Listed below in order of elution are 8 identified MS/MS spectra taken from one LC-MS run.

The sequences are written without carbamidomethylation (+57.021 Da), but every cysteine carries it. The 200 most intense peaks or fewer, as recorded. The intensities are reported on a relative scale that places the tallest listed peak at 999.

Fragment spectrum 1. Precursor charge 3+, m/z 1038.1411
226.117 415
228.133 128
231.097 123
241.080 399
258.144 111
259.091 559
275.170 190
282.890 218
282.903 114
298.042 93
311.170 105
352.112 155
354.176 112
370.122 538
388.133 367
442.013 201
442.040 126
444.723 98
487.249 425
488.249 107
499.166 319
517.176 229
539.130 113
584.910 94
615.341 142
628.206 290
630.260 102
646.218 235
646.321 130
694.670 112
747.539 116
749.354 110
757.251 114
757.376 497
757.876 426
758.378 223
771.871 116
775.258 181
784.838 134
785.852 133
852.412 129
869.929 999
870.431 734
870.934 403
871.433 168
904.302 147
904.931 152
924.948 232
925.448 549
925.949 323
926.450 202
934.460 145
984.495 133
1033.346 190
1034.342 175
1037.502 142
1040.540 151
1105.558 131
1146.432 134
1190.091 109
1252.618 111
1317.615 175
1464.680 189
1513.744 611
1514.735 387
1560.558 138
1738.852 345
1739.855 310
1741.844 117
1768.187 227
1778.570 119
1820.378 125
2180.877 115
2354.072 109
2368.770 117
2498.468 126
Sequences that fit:
#1 EEEEEEEEIVQPQPVNETQTEKPDQK via the M+1 peak, very likely
Intensity explained: 72%
Interpreted peaks:
275.170 → y2
487.249 → y4
615.341 → y5
1317.615 → y11
1513.744 → y13
757.376 → y13 2+
1738.852 → y15
869.929 → y15 2+
259.091 → b2
388.133 → b3
517.176 → b4
646.218 → b5
775.258 → b6
904.302 → b7
1033.346 → b8
1146.432 → b9
258.144 → y2-NH3
924.948 → y16-H2O 2+
925.448 → y16-NH3 2+
241.080 → b2-H2O
370.122 → b3-H2O
499.166 → b4-H2O
628.206 → b5-H2O
757.251 → b6-H2O
231.097 → a2
226.117 → QP internal
228.133 → VQ internal
311.170 → PVN internal
354.176 → QPQ internal
488.249 → y4 M+1
757.876 → y13 2+ M+1
758.378 → y13 2+ M+2
870.431 → y15 2+ M+1
870.934 → y15 2+ M+2
871.433 → y15 2+ M+3
925.949 → y16-NH3 2+ M+1
926.450 → y16-NH3 2+ M+2
1034.342 → b8 M+1
1514.735 → y13 M+1
1739.855 → y15 M+1

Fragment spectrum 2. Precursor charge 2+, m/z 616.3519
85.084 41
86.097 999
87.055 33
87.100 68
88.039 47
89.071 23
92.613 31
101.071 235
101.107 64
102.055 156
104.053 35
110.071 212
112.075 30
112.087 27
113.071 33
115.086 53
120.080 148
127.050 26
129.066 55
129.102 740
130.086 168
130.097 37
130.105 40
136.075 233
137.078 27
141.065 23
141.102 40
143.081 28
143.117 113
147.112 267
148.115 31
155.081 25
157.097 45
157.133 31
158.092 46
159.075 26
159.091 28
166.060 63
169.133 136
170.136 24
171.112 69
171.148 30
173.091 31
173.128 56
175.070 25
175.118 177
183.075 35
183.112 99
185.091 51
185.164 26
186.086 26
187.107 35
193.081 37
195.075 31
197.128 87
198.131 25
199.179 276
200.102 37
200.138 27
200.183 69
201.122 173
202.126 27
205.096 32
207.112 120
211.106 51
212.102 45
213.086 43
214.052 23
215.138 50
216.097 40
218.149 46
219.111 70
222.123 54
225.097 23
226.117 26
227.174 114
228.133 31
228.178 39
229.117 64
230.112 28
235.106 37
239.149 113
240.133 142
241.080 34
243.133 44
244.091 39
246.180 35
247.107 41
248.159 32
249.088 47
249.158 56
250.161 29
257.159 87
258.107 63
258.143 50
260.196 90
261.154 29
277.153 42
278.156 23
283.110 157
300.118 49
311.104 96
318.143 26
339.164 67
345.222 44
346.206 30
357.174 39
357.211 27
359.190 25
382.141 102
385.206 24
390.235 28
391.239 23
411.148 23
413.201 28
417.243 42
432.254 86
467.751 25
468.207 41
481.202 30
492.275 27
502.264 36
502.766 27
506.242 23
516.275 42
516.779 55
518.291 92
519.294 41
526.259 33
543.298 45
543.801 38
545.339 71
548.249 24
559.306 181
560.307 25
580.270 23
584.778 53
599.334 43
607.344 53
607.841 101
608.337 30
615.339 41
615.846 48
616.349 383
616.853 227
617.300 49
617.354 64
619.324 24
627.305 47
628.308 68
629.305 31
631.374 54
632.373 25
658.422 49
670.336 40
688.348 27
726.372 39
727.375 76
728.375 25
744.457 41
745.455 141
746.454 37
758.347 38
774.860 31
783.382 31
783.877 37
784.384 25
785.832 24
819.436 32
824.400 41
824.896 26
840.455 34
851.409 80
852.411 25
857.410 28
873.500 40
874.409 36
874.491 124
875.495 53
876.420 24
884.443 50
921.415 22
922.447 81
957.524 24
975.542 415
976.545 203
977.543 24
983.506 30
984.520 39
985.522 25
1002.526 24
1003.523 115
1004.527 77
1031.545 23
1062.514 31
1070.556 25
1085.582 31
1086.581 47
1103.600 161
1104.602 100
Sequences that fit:
#1 KQTESLLSGLR, near certain
Intensity explained: 35%
Interpreted peaks:
175.118 → y1
345.222 → y3
432.254 → y4
545.339 → y5
658.422 → y6
745.455 → y7
874.491 → y8
975.542 → y9
1103.600 → y10
257.159 → b2
158.092 → y1-NH3
957.524 → y9-H2O
1085.582 → y10-H2O
1086.581 → y10-NH3
543.298 → y10-H2O 2+
239.149 → b2-H2O
240.133 → b2-NH3
670.336 → b6-NH3
101.107 → a1
607.344 → precursor-H2O 2+
607.841 → precursor-NH3 2+
616.349 → precursor 2+
258.143 → LSG internal
86.097 → immonium L/I
101.071 → immonium Q
102.055 → immonium E
112.087 → immonium R-NH3
87.100 → immonium L/I M+1
543.801 → y10-H2O 2+ M+1
608.337 → precursor-NH3 2+ M+1
616.853 → precursor 2+ M+1
617.354 → precursor 2+ M+2
746.454 → y7 M+1
875.495 → y8 M+1
976.545 → y9 M+1
977.543 → y9 M+2
1104.602 → y10 M+1
Probably co-isolated: IIYIVHDEVK (2+, m/z 614.85): y1 147.112, b2 227.174, y2 246.180, b3 390.235, y5 627.305, y6 726.372, y8 1002.526

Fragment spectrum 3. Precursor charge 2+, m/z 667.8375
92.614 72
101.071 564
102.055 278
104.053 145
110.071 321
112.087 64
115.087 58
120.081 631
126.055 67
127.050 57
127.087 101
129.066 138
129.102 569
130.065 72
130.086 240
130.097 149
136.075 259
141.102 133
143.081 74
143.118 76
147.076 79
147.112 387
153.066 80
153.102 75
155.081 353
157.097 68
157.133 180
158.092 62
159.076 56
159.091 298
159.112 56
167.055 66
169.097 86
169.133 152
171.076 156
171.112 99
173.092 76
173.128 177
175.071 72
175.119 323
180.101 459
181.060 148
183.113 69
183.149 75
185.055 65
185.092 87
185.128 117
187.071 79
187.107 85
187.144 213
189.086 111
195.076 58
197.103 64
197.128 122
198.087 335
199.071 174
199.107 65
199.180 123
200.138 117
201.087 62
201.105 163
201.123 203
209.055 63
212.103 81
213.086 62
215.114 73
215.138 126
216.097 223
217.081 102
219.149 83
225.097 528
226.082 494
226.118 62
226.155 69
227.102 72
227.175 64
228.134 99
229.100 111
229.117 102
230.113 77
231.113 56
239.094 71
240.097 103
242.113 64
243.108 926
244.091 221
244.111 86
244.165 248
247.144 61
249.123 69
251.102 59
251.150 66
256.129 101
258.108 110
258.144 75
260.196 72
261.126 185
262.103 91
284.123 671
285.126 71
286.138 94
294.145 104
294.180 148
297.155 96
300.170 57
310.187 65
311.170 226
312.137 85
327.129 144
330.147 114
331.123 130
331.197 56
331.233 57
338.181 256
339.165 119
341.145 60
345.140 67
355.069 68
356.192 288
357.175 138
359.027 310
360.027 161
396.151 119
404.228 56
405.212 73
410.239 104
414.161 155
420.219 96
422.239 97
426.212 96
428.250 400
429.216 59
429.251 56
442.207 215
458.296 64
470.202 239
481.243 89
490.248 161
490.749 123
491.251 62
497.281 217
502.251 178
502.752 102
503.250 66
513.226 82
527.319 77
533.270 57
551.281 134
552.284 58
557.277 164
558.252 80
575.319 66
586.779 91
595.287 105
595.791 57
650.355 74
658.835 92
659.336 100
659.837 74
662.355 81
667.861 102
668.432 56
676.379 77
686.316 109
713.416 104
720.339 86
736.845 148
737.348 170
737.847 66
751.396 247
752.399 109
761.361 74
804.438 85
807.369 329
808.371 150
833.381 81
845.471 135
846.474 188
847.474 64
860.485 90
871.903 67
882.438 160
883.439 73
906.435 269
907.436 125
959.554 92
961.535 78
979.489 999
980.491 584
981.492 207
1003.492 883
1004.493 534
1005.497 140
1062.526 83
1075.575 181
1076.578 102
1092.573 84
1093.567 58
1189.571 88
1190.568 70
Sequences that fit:
#1 QNIPMTVEQFK, very likely
Intensity explained: 33%
Interpreted peaks:
147.112 → y1
294.180 → y2
422.239 → y3
551.281 → y4
650.355 → y5
751.396 → y6
882.438 → y7
979.489 → y8
490.248 → y8 2+
1092.573 → y9
243.108 → b2
356.192 → b3
129.102 → y1-H2O
130.086 → y1-NH3
404.228 → y3-H2O
405.212 → y3-NH3
533.270 → y4-H2O
481.243 → y8-H2O 2+
225.097 → b2-H2O
226.082 → b2-NH3
338.181 → b3-H2O
339.165 → b3-NH3
101.071 → a1
215.114 → a2
658.835 → precursor-H2O 2+
312.137 → PMT-H2O internal
330.147 → PMT internal
357.175 → VEQ internal
429.216 → PMTV internal
686.316 → PMTVEQ internal
102.055 → immonium E
104.053 → immonium M
120.081 → immonium F
244.111 → b2 M+1
490.749 → y8 2+ M+1
491.251 → y8 2+ M+2
552.284 → y4 M+1
659.336 → precursor-H2O 2+ M+1
659.837 → precursor-H2O 2+ M+2
752.399 → y6 M+1
883.439 → y7 M+1
980.491 → y8 M+1
981.492 → y8 M+2

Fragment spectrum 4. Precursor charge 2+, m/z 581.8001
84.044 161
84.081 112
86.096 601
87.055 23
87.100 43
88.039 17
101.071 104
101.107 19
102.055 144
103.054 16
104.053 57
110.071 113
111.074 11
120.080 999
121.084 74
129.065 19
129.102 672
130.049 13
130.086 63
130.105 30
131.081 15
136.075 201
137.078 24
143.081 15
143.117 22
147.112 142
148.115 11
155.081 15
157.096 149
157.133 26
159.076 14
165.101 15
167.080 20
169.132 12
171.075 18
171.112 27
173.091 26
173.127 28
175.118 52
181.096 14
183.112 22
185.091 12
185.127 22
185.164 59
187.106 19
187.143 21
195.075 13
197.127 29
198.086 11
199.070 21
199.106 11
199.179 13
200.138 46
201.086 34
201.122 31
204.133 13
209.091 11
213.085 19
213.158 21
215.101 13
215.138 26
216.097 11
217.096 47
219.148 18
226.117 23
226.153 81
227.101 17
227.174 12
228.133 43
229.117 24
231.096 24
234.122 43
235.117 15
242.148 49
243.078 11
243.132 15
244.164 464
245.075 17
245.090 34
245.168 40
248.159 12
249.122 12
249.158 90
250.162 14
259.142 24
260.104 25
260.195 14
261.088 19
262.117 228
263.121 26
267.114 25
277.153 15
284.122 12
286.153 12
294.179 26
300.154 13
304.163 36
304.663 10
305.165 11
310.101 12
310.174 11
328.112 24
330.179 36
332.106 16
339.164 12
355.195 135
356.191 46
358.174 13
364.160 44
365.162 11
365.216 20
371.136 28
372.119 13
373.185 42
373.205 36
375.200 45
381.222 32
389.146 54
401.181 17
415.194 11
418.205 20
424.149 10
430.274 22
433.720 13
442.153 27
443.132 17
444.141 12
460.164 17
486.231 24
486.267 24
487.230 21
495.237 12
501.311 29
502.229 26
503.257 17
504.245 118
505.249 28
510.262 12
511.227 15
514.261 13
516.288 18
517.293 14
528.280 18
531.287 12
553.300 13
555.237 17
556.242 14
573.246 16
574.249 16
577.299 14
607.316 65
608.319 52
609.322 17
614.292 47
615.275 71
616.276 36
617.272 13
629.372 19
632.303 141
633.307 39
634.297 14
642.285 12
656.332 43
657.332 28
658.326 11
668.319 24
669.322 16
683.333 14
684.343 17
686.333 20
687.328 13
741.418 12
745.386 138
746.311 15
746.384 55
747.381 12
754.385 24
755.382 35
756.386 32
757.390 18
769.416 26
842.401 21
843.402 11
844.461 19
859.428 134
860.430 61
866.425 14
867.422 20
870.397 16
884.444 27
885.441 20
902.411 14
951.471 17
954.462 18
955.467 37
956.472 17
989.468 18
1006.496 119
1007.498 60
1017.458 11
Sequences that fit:
#1 GVFNIQMEPK, near certain
Intensity explained: 67%
Interpreted peaks:
147.112 → y1
244.164 → y2
373.205 → y3
504.245 → y4
632.303 → y5
745.386 → y6
859.428 → y7
1006.496 → y8
157.096 → b2
304.163 → b3
418.205 → b4
531.287 → b5
130.086 → y1-NH3
226.153 → y2-H2O
355.195 → y3-H2O
486.231 → y4-H2O
614.292 → y5-H2O
615.275 → y5-NH3
842.401 → y7-NH3
989.468 → y8-NH3
495.237 → y8-NH3 2+
286.153 → b3-H2O
401.181 → b4-NH3
514.261 → b5-NH3
129.102 → a2
199.106 → EP-CO internal
200.138 → NI-CO internal
209.091 → EP-H2O internal
227.101 → EP internal
228.133 → NI internal
234.122 → FN-CO internal
242.148 → IQ internal
243.078 → ME-H2O internal
260.104 → QM internal
261.088 → ME internal
262.117 → FN internal
356.191 → NIQ internal
371.136 → QME-H2O internal
373.185 → IQM internal
375.200 → FNI internal
389.146 → QME internal
487.230 → NIQM internal
502.229 → IQME internal
503.257 → FNIQ internal
84.044 → immonium E-H2O
84.081 → immonium K-NH3
86.096 → immonium L/I
87.055 → immonium N
101.071 → immonium Q
101.107 → immonium K
102.055 → immonium E
104.053 → immonium M
120.080 → immonium F
87.100 → immonium L/I M+1
121.084 → immonium F M+1
130.105 → a2 M+1
148.115 → y1 M+1
245.168 → y2 M+1
263.121 → FN internal M+1
305.165 → b3 M+1
505.249 → y4 M+1
616.276 → y5-NH3 M+1
633.307 → y5 M+1
746.384 → y6 M+1
747.381 → y6 M+2
843.402 → y7-NH3 M+1
860.430 → y7 M+1
1007.498 → y8 M+1
Probably co-isolated: QSEDILVAEFPEHPK (3+, m/z 580.29): b2 216.097, y3 381.222, b4 460.164, y4 510.262, b5 573.246, y5 607.316, b6 686.333, y6 754.385, y8 954.462

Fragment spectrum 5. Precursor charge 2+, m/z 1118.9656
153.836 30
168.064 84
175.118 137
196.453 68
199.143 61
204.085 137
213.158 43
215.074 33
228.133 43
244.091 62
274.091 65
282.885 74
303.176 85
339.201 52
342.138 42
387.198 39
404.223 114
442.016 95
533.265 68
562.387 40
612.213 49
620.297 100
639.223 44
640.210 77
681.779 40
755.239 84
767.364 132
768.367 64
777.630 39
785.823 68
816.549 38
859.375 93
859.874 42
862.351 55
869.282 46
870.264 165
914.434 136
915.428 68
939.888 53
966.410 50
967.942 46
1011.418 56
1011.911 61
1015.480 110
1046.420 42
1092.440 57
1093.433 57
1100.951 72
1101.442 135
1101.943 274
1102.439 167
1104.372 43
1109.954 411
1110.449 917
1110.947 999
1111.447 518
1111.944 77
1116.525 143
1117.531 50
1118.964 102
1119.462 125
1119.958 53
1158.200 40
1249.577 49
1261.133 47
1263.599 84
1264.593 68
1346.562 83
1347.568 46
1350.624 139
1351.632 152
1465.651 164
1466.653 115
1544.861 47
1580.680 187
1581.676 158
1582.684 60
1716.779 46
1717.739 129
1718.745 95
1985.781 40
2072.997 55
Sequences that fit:
#1 QSGSCHDDSFTTFFSETGAR, near certain
Intensity explained: 71%
Interpreted peaks:
175.118 → y1
303.176 → y3
404.223 → y4
533.265 → y5
620.297 → y6
767.364 → y7
914.434 → y8
1015.480 → y9
1116.525 → y10
1263.599 → y11
1350.624 → y12
1465.651 → y13
1580.680 → y14
1717.739 → y15
859.375 → y15 2+
1011.418 → y18 2+
387.198 → y4-NH3
1046.420 → y19-NH3 2+
342.138 → b4-H2O
639.223 → b6-H2O
640.210 → b6-NH3
755.239 → b7-NH3
869.282 → b8-H2O
870.264 → b8-NH3
1104.372 → b10-NH3
1109.954 → precursor-H2O 2+
1110.449 → precursor-NH3 2+
1118.964 → precursor 2+
768.367 → y7 M+1
859.874 → y15 2+ M+1
1011.911 → y18 2+ M+1
1110.947 → precursor-NH3 2+ M+1
1111.447 → precursor-NH3 2+ M+2
1111.944 → precursor-NH3 2+ M+3
1117.531 → y10 M+1
1119.462 → precursor 2+ M+1
1119.958 → precursor 2+ M+2
1264.593 → y11 M+1
1351.632 → y12 M+1
1466.653 → y13 M+1
1581.676 → y14 M+1
1582.684 → y14 M+2
1718.745 → y15 M+1

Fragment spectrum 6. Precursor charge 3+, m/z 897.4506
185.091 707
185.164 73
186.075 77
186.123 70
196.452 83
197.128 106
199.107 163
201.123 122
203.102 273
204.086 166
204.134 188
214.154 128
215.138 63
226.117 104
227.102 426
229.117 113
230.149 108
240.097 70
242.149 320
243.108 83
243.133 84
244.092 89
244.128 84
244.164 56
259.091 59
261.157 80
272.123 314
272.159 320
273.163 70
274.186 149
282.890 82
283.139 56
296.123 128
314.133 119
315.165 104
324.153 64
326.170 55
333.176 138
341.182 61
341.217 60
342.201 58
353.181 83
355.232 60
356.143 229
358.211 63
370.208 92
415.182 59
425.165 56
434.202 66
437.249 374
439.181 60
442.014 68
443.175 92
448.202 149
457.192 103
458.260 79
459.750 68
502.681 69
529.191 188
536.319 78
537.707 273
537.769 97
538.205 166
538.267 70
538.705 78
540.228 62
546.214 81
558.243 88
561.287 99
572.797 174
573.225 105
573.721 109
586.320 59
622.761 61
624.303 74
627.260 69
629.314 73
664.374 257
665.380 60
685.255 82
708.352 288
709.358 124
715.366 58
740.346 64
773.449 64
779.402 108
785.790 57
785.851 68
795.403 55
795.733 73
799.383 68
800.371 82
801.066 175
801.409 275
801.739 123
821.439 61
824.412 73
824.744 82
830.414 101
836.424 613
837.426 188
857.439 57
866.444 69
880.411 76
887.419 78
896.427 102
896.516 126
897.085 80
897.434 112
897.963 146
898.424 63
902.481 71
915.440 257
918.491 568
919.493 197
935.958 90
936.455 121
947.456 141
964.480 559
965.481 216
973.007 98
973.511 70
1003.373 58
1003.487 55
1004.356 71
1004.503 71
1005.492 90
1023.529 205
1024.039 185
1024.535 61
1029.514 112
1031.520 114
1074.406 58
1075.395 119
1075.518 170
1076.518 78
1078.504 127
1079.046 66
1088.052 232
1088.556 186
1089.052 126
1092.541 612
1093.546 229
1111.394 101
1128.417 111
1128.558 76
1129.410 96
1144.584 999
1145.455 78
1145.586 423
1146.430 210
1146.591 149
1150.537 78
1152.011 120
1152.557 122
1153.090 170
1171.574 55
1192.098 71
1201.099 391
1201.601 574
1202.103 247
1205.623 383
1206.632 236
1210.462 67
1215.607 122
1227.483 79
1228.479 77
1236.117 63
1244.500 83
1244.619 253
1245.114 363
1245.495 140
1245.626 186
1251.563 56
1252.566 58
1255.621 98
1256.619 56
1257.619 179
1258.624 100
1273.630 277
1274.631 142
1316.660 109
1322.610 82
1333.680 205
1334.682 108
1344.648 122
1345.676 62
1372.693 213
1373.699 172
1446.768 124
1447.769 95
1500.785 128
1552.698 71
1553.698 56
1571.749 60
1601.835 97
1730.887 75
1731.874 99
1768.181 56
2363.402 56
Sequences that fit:
#1 TTSPEETTIETKVEPEPIFIDEGK, near certain
Intensity explained: 40%
Interpreted peaks:
204.134 → y2
333.176 → y3
448.202 → y4
561.287 → y5
708.352 → y6
821.439 → y7
918.491 → y8
459.750 → y8 2+
1144.584 → y10
572.797 → y10 2+
1273.630 → y11
1372.693 → y12
1500.785 → y13
1601.835 → y14
1730.887 → y15
973.007 → y17 2+
1023.529 → y18 2+
1088.052 → y19 2+
1201.099 → y21 2+
801.066 → y21 3+
1244.619 → y22 2+
203.102 → b2
186.123 → y2-H2O
315.165 → y3-H2O
1029.514 → y9-H2O
1255.621 → y11-H2O
1079.046 → y19-H2O 2+
1192.098 → y21-H2O 2+
185.091 → b2-H2O
272.123 → b3-H2O
627.260 → b6-H2O
296.123 → SPE-H2O internal
314.133 → SPE internal
324.153 → PEP internal
326.170 → VEP internal
356.143 → PEE internal
358.211 → PIF internal
415.182 → TSPE internal
443.175 → SPEE internal
457.192 → PEET internal
458.260 → ETKV internal
586.320 → PIFID internal
715.366 → PIFIDE internal
709.358 → y6 M+1
919.493 → y8 M+1
973.511 → y17 2+ M+1
1024.039 → y18 2+ M+1
1024.535 → y18 2+ M+2
1088.556 → y19 2+ M+1
1089.052 → y19 2+ M+2
1145.586 → y10 M+1
1146.591 → y10 M+2
1201.601 → y21 2+ M+1
1202.103 → y21 2+ M+2
1245.114 → y22 2+ M+1
1245.626 → y22 2+ M+2
1256.619 → y11-H2O M+1
1274.631 → y11 M+1
1373.699 → y12 M+1
Probably co-isolated: TGSDNADNGGNAAVLQLQQGDQVYVR (3+, m/z 897.43): y2 274.186, y3 437.249, y4 536.319, b6 546.214, y5 664.374, y6 779.402, y7 836.424, y8 964.480, b11 1003.373, b12 1074.406, y9 1092.541, y10 1205.623, y11 1333.680, y12 1446.768

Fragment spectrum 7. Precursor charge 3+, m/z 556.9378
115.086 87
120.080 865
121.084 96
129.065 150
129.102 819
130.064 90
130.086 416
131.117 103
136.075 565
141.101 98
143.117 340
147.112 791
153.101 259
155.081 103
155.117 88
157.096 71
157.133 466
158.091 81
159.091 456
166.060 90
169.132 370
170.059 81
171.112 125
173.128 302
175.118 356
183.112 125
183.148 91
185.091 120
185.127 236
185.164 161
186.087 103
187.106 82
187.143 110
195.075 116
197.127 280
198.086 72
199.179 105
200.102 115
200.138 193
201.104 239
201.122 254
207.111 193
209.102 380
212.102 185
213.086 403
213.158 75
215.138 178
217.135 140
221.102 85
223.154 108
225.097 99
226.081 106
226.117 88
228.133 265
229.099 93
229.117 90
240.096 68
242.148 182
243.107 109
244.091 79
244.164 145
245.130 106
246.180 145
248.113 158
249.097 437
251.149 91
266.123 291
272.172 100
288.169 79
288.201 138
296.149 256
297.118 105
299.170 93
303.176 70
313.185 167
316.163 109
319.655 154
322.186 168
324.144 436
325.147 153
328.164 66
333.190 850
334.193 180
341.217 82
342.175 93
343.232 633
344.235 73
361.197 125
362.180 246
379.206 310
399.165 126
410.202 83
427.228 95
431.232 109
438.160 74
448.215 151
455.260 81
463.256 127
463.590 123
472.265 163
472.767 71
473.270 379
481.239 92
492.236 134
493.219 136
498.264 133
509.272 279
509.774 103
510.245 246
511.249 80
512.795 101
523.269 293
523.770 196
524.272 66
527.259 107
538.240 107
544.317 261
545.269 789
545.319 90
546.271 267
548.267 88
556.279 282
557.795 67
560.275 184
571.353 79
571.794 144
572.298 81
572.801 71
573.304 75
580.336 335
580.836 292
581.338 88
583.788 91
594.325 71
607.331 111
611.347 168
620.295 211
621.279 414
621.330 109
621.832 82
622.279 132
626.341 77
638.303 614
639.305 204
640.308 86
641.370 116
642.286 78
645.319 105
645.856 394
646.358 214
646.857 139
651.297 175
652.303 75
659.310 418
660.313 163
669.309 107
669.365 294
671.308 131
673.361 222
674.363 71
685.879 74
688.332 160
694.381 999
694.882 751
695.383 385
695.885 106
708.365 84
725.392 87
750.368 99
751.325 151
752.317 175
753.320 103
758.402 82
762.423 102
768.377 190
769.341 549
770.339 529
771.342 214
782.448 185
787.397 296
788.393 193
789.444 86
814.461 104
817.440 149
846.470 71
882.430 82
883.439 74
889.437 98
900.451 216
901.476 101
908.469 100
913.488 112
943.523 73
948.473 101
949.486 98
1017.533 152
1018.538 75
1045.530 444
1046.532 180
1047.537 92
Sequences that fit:
#1 QHIMQMLQNPDWK, near certain
Intensity explained: 30%
Interpreted peaks:
147.112 → y1
333.190 → y2
448.215 → y3
545.269 → y4
659.310 → y5
900.451 → y7
266.123 → b2
379.206 → b3
510.245 → b4
638.303 → b5
319.655 → b5 2+
769.341 → b6
882.430 → b7
129.102 → y1-H2O
130.086 → y1-NH3
316.163 → y2-NH3
527.259 → y4-H2O
642.286 → y5-NH3
248.113 → b2-H2O
249.097 → b2-NH3
361.197 → b3-H2O
362.180 → b3-NH3
492.236 → b4-H2O
493.219 → b4-NH3
620.295 → b5-H2O
621.279 → b5-NH3
752.317 → b6-NH3
399.165 → PDW internal
159.091 → immonium W
334.193 → y2 M+1
511.249 → b4 M+1
546.271 → y4 M+1
622.279 → b5-NH3 M+1
639.305 → b5 M+1
640.308 → b5 M+2
660.313 → y5 M+1
753.320 → b6-NH3 M+1
770.339 → b6 M+1
771.342 → b6 M+2
883.439 → b7 M+1
Probably co-isolated: HWPFTVINEGSRPK (3+, m/z 556.63): y2 244.164, b2 324.144, y5 544.317, b5 669.309, y6 673.361, b6 768.377, y7 787.397

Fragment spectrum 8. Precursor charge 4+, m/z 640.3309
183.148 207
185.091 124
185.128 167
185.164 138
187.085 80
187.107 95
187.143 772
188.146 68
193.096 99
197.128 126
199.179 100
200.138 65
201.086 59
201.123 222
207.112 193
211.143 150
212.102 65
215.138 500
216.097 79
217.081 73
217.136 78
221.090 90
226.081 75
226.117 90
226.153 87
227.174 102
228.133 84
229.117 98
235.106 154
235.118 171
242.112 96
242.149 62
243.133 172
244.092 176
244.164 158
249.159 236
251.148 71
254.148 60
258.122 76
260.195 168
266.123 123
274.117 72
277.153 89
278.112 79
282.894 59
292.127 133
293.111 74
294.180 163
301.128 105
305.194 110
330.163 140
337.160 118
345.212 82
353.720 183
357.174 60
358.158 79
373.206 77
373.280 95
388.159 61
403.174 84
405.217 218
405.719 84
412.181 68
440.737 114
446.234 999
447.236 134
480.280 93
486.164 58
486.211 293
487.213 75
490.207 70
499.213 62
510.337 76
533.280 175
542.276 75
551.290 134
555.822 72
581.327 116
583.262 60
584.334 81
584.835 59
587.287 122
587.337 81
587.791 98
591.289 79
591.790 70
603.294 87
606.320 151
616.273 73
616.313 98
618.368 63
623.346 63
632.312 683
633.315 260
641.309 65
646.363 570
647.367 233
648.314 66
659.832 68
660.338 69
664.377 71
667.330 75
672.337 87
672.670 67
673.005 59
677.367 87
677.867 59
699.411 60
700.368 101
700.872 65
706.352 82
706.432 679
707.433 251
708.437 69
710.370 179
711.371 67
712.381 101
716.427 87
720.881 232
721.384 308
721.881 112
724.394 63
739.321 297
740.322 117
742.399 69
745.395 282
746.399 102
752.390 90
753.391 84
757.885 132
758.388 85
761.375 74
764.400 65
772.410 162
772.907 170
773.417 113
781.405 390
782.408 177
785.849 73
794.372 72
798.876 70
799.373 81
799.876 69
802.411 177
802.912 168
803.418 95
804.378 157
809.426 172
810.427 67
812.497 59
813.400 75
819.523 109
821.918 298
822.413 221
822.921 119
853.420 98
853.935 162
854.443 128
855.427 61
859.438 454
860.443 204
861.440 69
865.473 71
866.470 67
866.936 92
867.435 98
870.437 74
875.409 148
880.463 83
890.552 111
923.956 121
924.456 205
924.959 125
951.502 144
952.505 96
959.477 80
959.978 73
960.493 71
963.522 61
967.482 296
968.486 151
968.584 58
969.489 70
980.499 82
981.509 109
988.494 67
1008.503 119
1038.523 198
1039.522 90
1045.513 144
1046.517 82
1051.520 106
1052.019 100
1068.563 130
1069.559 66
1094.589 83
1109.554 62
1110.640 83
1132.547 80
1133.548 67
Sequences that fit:
#1 TLLESPANEYSADDRCLIHLLK, near certain
Intensity explained: 17%
Interpreted peaks:
260.195 → y2
373.280 → y3
187.143 → y3 2+
510.337 → y4
584.334 → y9 2+
677.367 → y11 2+
720.881 → y12 2+
802.411 → y13 2+
866.936 → y14 2+
923.956 → y15 2+
616.313 → y15 3+
959.477 → y16 2+
672.337 → y17 3+
1051.520 → y18 2+
215.138 → b2
712.381 → b7
197.128 → b2-H2O
584.835 → y9 2+ M+1
672.670 → y17 3+ M+1
673.005 → y17 3+ M+2
677.867 → y11 2+ M+1
721.384 → y12 2+ M+1
721.881 → y12 2+ M+2
802.912 → y13 2+ M+1
803.418 → y13 2+ M+2
867.435 → y14 2+ M+1
924.456 → y15 2+ M+1
924.959 → y15 2+ M+2
959.978 → y16 2+ M+1
1052.019 → y18 2+ M+1

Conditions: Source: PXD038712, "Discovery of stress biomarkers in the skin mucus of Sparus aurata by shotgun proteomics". Organism(s): Sparus aurata. Proteolysis: trypsin. Acquisition was done on Q Exactive.